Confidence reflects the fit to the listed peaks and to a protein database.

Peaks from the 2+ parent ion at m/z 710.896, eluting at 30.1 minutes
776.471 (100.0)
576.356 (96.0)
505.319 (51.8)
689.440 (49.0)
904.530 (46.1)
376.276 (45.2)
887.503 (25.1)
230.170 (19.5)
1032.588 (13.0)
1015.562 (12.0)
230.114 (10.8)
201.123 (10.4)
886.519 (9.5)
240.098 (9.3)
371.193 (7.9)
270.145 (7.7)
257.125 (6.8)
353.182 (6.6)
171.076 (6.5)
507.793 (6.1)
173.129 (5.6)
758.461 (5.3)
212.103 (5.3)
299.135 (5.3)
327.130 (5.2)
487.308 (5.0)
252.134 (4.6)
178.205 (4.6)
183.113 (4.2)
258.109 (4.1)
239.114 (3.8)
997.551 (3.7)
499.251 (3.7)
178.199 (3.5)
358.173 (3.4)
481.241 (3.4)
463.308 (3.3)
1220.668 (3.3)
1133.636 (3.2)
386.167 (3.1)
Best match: [TMT6plex]-HYDSIAEK[TMT6plex]
Reliability: probable, 95%
Formula: C58[13C]8H103N13[15N]2O19
Intensity explained: 63%
Bonds covered: 5 of 7
Taxon: Mus musculus
Observed mass: 1419.777 Da
Annotated peaks:
- int(SI-28), 173.13
- int(SI-18), 183.11
- int(SI), 201.12
- tag ion, 230.17
- y1, 376.28
- y2-18, 487.31
- y2, 505.32
- y3, 576.36
- y4, 689.44
- y5-18, 758.46
- y5, 776.47

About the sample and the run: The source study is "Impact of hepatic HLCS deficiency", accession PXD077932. The sample material stems from Mus musculus. Experimental condition: run type: fraction series; material: liver; genotype: Hlcs floxed; time: 24 h fasted; tmt mix: eGFP-injected control and iCre-injected Hlcs liver knockout; fraction: 12. Proteolysis was carried out with trypsin. Measured on Orbitrap Fusion Lumos (HCD).